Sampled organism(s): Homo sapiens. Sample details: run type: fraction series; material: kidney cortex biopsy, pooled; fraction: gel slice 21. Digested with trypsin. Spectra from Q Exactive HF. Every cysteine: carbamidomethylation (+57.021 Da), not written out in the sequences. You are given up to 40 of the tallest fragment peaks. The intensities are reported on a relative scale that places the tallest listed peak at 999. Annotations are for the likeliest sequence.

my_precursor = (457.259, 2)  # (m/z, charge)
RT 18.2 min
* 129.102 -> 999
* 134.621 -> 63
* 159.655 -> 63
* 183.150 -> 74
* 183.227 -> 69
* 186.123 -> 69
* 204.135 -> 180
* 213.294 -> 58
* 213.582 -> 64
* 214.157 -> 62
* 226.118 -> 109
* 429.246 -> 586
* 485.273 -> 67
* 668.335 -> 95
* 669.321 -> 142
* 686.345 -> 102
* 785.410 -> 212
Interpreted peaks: 129.102 (y1-H2O); 186.123 (y2-H2O); 204.135 (y2); 226.118 (internal PQ); 429.246 (y4); 485.273 (b4); 668.335 (y6-H2O); 669.321 (y6-NH3); 686.345 (y6); 785.410 (y7)
Interpretation: KVQEPQGK (high)
PTMs: none
Calculated mass: 912.5029 Da
Share of listed intensity explained: 85%
Bond coverage: 4 of 7
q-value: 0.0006
Protein match: Vitamin K epoxide reductase complex subunit 1 (VKORC1, Q9BQB6)
Location: 152-159
Residues the ladder does not order: Q3-E4, P5-Q6, G7-K8